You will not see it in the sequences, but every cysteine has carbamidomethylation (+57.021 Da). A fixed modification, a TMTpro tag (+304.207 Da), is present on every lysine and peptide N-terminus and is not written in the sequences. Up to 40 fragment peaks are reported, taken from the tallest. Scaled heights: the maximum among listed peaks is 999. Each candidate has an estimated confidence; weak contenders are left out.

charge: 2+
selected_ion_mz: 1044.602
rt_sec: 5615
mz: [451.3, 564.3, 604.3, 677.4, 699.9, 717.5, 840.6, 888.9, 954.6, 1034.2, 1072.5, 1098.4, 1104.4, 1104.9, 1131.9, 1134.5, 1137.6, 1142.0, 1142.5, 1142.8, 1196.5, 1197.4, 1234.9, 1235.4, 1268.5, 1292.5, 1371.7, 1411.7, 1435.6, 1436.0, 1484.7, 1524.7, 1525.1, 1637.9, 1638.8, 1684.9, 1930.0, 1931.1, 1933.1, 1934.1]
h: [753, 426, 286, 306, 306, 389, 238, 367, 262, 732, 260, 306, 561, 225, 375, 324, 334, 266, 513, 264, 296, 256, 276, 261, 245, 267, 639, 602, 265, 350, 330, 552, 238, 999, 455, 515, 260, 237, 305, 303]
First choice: VSLLCQENYLIK
Conf.: 99%
Could also be: nothing close
Modifications: only the fixed ones; Elemental formula: C82[13C]14H160N18[15N]4O26S; Monoisotopic mass: 2087.1946 Da; Cleavages seen: 8 of 11; Protein match: Complement factor H (CFH, H9H3P6); Residues: 835-846; Taxon: Macaca mulatta; Neutral mass: 2087.189 Da; Order taken from the database: S2-L3, C5-E7
Ion assignments:
ion	m/z
y1	451.3
y2	564.3
b3	604.3
y3	677.4
b4	717.5
y4	840.6
y5	954.6
b7	1134.5
y8	1371.7
b9	1411.7
y9	1484.7
b10	1524.7
b11	1637.9
b11 M+1	1638.8
y11	1684.9

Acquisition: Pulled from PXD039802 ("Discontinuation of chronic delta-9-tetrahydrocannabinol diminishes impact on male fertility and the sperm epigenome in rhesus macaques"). The sample is from Macaca mulatta. Experimental condition: run type: fraction series; material: seminal fluid; mixed conditions: pre-THC, moderate THC, heavy THC and post-discontinuation samples plus pooled reference. Protease: trypsin. Which instrument? Orbitrap Fusion. Fragment m/z values are accurate only to about 0.5.